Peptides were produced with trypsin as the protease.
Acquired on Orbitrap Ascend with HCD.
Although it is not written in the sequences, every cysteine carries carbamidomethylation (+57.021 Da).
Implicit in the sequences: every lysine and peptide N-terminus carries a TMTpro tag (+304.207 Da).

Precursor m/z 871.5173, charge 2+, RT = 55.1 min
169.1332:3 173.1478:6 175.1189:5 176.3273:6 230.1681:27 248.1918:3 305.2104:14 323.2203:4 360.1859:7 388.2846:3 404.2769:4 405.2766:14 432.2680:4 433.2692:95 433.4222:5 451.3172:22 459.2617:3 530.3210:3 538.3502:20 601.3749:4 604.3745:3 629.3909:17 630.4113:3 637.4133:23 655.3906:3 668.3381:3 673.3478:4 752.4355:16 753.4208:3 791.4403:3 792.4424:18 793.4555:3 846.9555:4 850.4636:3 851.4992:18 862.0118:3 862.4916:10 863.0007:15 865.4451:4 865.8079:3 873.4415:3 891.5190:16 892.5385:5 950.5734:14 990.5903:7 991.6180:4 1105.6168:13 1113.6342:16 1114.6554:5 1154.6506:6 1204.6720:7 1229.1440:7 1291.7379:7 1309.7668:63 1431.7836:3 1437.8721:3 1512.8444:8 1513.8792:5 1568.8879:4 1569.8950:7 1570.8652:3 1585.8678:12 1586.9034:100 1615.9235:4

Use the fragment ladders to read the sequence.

Precursor neutral mass is 1741.020 Da (m/z 871.5173, charge state 2+).

Series: y; read from: C-terminus; start: water plus a proton (19.018):
y1 451.3172: +432.2994 = K(+304.21)
y2 538.3502: +87.0330 = S
y3 637.4133: +99.0631 = V
y4 752.4355: +115.0222 = D
y5 851.4992: +99.0637 = V
y6 950.5734: +99.0742 = V
y7 1113.6342: +163.0608 = Y
y9 1309.7668: +196.1326 = a gap that could be P + V
Last y -> MH+ (whole peptide): 432.26 = Q with the terminal +304.21

b fragments, read from the N-terminus, starting with one proton (1.007):
b1 433.2692: +432.2619 = Q with the terminal +304.21
b2 530.3210: +97.0518 = P
b3 629.3909: +99.0699 = V
b4 792.4424: +163.0515 = Y
b5 891.5190: +99.0766 = V
b6 990.5903: +99.0713 = V
b7 1105.6168: +115.0265 = D
b8 1204.6720: +99.0552 = V
Gap from the last b ion to MH+ - H2O: 519.34 = a gap that could be K(+304.21) + S

The assignment is QPVYVVDVSK, and calculation gives its mass as 1741.027 Da.

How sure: 99%
Identified fragments: 451.3172 -> y1, 538.3502 -> y2, 637.4133 -> y3, 752.4355 -> y4, 851.4992 -> y5, 950.5734 -> y6, 1113.6342 -> y7, 1309.7668 -> y9, 655.3906 -> y9^2, 433.2692 -> b1, 530.3210 -> b2, 629.3909 -> b3, 792.4424 -> b4, 891.5190 -> b5, 990.5903 -> b6, 1105.6168 -> b7, 1204.6720 -> b8, 1291.7379 -> b9, 405.2766 -> a1, 862.4916 -> precursor-H2O^2, 863.0007 -> precursor-NH3^2, 360.1859 -> internal-PVY, 673.3478 -> internal-PVYVVD, 305.2104 -> tag ion